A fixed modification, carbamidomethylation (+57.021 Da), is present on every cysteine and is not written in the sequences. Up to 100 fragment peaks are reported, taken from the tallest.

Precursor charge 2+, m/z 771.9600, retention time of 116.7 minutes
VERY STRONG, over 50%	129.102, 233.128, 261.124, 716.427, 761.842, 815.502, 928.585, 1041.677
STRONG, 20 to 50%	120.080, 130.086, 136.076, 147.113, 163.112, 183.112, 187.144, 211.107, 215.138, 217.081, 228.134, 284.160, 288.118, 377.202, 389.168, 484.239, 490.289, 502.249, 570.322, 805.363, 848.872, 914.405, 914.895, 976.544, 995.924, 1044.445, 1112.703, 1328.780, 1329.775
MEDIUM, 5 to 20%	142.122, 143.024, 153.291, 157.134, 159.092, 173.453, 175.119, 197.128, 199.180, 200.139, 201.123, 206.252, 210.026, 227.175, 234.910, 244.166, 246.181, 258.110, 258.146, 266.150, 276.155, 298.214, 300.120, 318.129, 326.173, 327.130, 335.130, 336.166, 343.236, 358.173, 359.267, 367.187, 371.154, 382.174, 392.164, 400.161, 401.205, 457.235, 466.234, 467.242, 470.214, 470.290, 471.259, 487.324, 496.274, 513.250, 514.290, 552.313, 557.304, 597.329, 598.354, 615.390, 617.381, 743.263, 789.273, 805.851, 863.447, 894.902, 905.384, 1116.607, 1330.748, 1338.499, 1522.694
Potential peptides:
1. ITSEALLVTQQLVK (very high)
Molecular formula: C69H123N17O22; Intensity explained: 42%; Bonds covered: 11 of 13; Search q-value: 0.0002; Observed mass: 1541.905 Da; Order not shown by the fragments: I1-T2, S3-E4
Fragment annotation:
  147.113 y1 +K
  246.181 y2 +V
  359.267 y3 +L
  487.324 y4 +Q
  615.390 y5 +Q
  716.427 y6 +T
  815.502 y7 +V
  928.585 y8 +L
  1041.677 y9 +L
  1112.703 y10 +A
  1328.780 y12 +SE
  215.138 b2 +IT
  502.249 b5 +SEA
  129.102 y1-H2O
  130.086 y1-NH3
  470.290 y4-NH3
  598.354 y5-NH3
  197.128 b2-H2O
  284.160 b3-H2O
  484.239 b5-H2O
  597.329 b6-H2O
  187.144 a2
  288.118 int. SEA
  298.214 int. ALL
  300.120 int. TSE-H2O
  318.129 int. TSE
  358.173 int. TQQ
  389.168 int. TSEA
  401.205 int. SEAL
  471.259 int. TQQL
  1329.775 y12+i

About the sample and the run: The biological source of the sample is Homo sapiens. Enzyme used for proteolysis: trypsin. Acquisition: HCD on Orbitrap Fusion.